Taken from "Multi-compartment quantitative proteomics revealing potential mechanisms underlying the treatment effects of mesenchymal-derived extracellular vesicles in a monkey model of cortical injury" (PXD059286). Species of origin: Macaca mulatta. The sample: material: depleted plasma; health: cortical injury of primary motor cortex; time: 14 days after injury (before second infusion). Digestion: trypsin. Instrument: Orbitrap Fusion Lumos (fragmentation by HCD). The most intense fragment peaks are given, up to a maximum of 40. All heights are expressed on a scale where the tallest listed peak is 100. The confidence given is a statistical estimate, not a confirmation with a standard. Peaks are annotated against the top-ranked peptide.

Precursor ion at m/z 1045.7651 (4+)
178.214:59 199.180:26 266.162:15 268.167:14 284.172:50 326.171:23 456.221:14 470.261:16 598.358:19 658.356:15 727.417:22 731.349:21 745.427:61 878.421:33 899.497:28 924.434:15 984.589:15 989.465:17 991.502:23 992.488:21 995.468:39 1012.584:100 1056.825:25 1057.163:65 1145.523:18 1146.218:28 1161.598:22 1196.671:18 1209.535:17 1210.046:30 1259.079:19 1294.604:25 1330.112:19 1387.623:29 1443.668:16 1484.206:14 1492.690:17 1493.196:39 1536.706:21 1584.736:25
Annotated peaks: 199.180: a2 | 266.162: y2-H2O | 268.167: internal PGI | 284.172: y2 | 326.171: internal PLD | 456.221: y4 | 470.261: b4 | 598.358: b5 | 727.417: b6-H2O | 731.349: y6 | 745.427: b6 | 878.421: y7 | 899.497: b8 | 984.589: a9 | 991.502: y8 | 995.468: y26^3 | 1012.584: b9 | 1056.825: y28^3 | 1057.163: y28^3 13C | 1161.598: y10 | 1196.671: b11 | 1209.535: y20^2 | 1210.046: y20^2 13C | 1259.079: y21^2 | 1294.604: y22^2 | 1330.112: y23^2 | 1387.623: y24^2 | 1492.690: y26^2 | 1493.196: y26^2 13C | 1584.736: y28^2
Peptide candidates:
- LLQDKFPGIPSPLDAAVEC(cam)HRGEC(cam)QAEGILFFQGDHK - highly likely
PTMs: carbamidomethylation on C19 and carbamidomethylation on C24
Matched intensity: 80%
Backbone bonds with an ion: 17 of 36
Neutral mass: 4179.031 Da
Order not fixed by the main ion series: L1-D4, P7-G8, P10-S11, P12-L13, E18-E27, G28-I29, F32-Q33, G34-D35, H36-K37